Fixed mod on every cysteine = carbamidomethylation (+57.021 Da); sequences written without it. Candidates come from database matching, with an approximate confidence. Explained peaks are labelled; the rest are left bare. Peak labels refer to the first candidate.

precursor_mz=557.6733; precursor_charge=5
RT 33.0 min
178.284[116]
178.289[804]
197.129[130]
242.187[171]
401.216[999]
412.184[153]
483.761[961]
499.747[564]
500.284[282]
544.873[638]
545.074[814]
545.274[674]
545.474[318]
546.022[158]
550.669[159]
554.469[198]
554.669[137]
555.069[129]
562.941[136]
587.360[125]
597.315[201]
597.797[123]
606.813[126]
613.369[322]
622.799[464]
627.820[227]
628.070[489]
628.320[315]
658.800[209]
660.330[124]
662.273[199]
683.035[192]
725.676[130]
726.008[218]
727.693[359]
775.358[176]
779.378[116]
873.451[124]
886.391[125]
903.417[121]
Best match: not identified
Precursor neutral mass: 2783.330 Da

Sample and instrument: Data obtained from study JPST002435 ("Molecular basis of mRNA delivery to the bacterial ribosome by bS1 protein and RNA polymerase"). Derived from Escherichia coli. Sample details: fraction: peptide SEC fraction 8. Proteins were digested with trypsin. Run on Orbitrap Fusion Lumos, fragmented with HCD.